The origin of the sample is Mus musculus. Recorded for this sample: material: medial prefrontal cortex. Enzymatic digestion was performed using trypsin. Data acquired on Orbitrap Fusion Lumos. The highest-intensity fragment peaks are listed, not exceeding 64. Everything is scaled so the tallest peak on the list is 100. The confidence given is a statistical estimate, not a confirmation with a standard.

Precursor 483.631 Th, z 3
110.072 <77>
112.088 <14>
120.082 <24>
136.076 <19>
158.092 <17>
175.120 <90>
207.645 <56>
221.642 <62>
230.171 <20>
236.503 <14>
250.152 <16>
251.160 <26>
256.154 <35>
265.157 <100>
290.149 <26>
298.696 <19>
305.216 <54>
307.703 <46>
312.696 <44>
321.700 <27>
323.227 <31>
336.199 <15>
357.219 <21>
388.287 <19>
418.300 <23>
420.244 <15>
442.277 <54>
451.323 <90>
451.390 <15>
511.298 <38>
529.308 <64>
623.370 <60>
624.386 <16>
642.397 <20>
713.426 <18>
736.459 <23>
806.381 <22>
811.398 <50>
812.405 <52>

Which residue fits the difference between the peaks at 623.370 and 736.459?
With a residue mass of 113.084, leucine or isoleucine (L/I) matches the gap of 113.089.

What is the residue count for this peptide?
Peptide length = 8 residues.

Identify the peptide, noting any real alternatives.
[+304.2071]-HSLAIGDK[+304.2071]
Confidence in the match: 0.99

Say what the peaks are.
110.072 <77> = imm H
112.088 <14> = ?
120.082 <24> = ?
136.076 <19> = ?
158.092 <17> = ?
175.120 <90> = ?
207.645 <56> = ?
221.642 <62> = b1²⁺
230.171 <20> = ?
236.503 <14> = ?
250.152 <16> = ?
251.160 <26> = ?
256.154 <35> = b2-H2O²⁺
265.157 <100> = b2²⁺
290.149 <26> = ?
298.696 <19> = ?
305.216 <54> = whole tag
307.703 <46> = ?
312.696 <44> = b3-H2O²⁺
321.700 <27> = b3²⁺
323.227 <31> = ?
336.199 <15> = ?
357.219 <21> = b4²⁺
388.287 <19> = ?
418.300 <23> = ?
420.244 <15> = ?
442.277 <54> = b1
451.323 <90> = y1
451.390 <15> = ?
511.298 <38> = b2-H2O
529.308 <64> = b2
623.370 <60> = y3
624.386 <16> = b3-H2O
642.397 <20> = b3
713.426 <18> = b4
736.459 <23> = y4
806.381 <22> = ?
811.398 <50> = ?
812.405 <52> = ?